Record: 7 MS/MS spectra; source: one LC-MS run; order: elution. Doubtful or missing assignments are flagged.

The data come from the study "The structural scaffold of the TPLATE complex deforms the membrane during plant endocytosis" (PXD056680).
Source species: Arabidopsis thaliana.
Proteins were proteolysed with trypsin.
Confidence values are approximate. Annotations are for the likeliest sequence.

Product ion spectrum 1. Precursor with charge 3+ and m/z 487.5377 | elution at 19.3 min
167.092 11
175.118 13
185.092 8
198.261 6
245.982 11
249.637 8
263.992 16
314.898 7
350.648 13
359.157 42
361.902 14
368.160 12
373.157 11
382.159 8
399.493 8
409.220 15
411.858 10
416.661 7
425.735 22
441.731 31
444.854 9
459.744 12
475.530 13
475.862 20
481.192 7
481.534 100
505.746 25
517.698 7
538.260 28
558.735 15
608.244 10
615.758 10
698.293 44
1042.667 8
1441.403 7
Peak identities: prec-H2O+++ = 481.534 | y5 = 698.293 | y4 = 538.260 | y8++ = 558.735 | y3 = 409.220 | y1 = 175.118 | b6-H2O++ = 373.157 | b5-H2O = 608.244 | y9++ = 615.758 | b6++ = 382.159
Top hit: ETNH(+57.02)SHC(+57.02)EYAR
Posterior probability: 0.60
Other possibilities: ETNHSH(+57.02)C(+57.02)EYAR (confidence 0.15)
These differ only in where the modification sits.

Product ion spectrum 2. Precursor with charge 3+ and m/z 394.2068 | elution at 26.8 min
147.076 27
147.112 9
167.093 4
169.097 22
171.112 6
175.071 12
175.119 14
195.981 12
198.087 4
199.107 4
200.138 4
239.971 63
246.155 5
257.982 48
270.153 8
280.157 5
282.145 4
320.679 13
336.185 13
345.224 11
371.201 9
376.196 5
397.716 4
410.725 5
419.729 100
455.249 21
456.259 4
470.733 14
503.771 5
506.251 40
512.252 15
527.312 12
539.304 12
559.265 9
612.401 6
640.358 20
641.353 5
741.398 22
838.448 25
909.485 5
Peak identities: y7++ = 419.729 | a2 = 147.076 | y7 = 838.448 | internal PA = 169.097 | y6 = 741.398 | y8++ = 455.249 | y5 = 640.358 | y1 = 175.119 | y9+++ = 336.185 | y5++ = 320.679 | y4 = 539.304 | b2 = 175.071 | y3 = 345.224 | y6++ = 371.201 | y4++ = 270.153 | internal VA = 171.112 | y2 = 246.155 | y7-H2O++ = 410.725 | y8 = 909.485 | y9++ = 503.771 | internal PT = 199.107
Top hit: SSPAPTTH(+57.02)VAR
Posterior probability: 0.90

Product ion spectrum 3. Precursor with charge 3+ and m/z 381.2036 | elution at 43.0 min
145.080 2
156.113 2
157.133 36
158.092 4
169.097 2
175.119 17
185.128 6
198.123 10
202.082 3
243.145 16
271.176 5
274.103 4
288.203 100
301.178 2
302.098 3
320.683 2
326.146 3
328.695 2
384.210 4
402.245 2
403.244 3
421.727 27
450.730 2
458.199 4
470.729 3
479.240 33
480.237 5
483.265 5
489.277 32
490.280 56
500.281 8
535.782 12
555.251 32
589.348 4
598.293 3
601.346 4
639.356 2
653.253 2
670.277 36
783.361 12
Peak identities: y2 = 288.203 | a2 = 157.133 | y7++ = 479.240 | internal DE(+57.02)RP = 555.251 | y6++ = 421.727 | y1 = 175.119 | y8++ = 535.782 | y4 = 500.281 | b2 = 185.128 | y2-NH3 = 271.176 | internal DE(+57.02)-CO = 274.103 | y1-NH3 = 158.092 | internal DE(+57.02)R = 458.199 | internal DE(+57.02) = 302.098 | y7-NH3++ = 470.729 | y5-NH3 = 639.356 | y5++ = 328.695
Top hit: ALDE(+57.02)RPDIR
Posterior probability: 0.75

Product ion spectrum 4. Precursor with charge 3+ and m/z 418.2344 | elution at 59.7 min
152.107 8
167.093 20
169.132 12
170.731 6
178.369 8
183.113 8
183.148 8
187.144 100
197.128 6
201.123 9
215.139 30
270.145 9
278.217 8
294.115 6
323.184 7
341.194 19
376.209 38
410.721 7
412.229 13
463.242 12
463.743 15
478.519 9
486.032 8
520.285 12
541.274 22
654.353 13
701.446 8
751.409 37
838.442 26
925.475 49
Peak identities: a2 = 187.144 | y8 = 925.475 | y6++ = 376.209 | y6 = 751.409 | b2 = 215.139 | y7 = 838.442 | y4 = 541.274 | y2 = 341.194 | y3 = 412.229 | y5 = 654.353 | y8++ = 463.242 | internal IS = 201.123 | internal IS-H2O = 183.113 | y7-H2O++ = 410.721 | y2-H2O = 323.184 | b2-H2O = 197.128
Top hit: LTISSPLEAH(+57.02)K
Posterior probability: 0.75

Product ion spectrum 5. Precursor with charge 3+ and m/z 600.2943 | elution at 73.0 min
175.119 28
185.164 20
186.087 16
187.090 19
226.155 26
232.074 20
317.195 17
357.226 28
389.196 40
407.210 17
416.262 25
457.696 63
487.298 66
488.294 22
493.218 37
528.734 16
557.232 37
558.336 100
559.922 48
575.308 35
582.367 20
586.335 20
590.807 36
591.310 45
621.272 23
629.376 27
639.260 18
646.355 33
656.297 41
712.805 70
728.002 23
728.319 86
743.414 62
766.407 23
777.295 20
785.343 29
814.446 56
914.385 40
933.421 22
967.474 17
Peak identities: y6 = 558.336 | y5 = 487.298 | y8 = 743.414 | y9 = 814.446 | b5 = 656.297 | b7 = 914.385 | b4 = 557.232 | b6 = 785.343 | y1 = 175.119 | y7 = 629.376 | y4 = 416.262 | y3 = 317.195
Top hit: NQQE(+57.02)VEEAANAAAVAAR
Posterior probability: 0.45
Other possibilities: (+57.02)-NQQEVEEAANAAAVAAR (confidence 0.15)
These differ only in where the modification sits.

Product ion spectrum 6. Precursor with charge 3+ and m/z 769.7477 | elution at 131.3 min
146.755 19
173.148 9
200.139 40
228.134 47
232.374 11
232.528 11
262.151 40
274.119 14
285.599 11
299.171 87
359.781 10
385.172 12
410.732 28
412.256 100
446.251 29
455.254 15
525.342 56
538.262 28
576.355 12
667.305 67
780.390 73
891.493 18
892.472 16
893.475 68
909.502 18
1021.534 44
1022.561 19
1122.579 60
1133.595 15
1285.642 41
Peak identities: b4 = 412.256 | b3 = 299.171 | y6 = 780.390 | y7 = 893.475 | y5 = 667.305 | y9 = 1122.579 | b5 = 525.342 | b2 = 228.134 | y8 = 1021.534 | y10 = 1285.642 | a2 = 200.139 | y2 = 262.151 | y4 = 538.262 | b9-H2O = 891.493 | b9 = 909.502 | internal PESA = 385.172
Top hit: (+57.02)-VAAILPESALYTQLLEFESR
Posterior probability: 0.70

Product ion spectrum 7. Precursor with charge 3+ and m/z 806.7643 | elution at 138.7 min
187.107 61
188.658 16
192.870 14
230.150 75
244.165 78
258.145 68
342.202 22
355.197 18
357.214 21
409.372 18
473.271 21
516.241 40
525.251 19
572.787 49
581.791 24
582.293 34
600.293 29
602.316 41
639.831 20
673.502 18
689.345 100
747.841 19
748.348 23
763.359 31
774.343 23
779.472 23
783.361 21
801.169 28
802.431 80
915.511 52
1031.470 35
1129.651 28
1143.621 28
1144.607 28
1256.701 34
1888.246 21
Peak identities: y6 = 689.345 | y7 = 802.431 | y2 = 244.165 | a2 = 230.150 | b2 = 258.145 | y8 = 915.511 | y5 = 602.316 | b9-H2O = 1031.470 | b5-H2O = 582.293 | y11 = 1256.701 | b6 = 763.359 | b5 = 600.293 | y10 = 1143.621 | internal ILD = 342.202 | y4 = 473.271 | b3 = 357.214 | y3-NH3 = 355.197
Top hit: (+57.02)-TVVDQYGQTILDLLLSETQPK
Posterior probability: 0.60